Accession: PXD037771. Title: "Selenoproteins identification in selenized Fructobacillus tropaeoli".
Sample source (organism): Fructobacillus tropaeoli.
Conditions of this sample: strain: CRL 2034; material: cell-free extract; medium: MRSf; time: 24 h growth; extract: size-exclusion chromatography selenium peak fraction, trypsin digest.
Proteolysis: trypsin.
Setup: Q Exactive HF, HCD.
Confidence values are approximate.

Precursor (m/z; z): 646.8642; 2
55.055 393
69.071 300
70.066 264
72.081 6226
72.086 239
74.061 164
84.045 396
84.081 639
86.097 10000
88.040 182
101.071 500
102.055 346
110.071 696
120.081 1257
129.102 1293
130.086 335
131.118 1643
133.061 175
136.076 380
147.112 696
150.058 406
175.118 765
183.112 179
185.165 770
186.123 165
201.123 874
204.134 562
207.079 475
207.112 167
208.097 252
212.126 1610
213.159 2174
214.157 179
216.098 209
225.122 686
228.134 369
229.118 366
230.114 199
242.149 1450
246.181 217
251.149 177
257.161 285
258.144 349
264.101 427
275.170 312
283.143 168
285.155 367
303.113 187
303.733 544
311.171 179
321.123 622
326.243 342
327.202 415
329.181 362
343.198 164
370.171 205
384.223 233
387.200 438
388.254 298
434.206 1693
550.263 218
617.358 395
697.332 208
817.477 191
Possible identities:
  IQSFSLTQIQK (confident, 99%)
Modifications: none
Precursor error: +0.2 ppm
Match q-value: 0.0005
What each peak is: Imm-T at 74.061; Imm-Q-NH3 at 84.045; Imm-K-NH3 at 84.081; Imm-L/I at 86.097; Imm-Q at 101.071; Imm-F at 120.081; y1-H2O at 129.102; y1-NH3 at 130.086; y1 at 147.112; a2 at 214.157; b2-NH3 at 225.122; b2 at 242.149; y2-H2O at 257.161; y2-NH3 at 258.144; y2 at 275.170; b3-H2O at 311.171; b3 at 329.181; int LTQ at 343.198; y3 at 388.254; y5 at 617.358; y7 at 817.477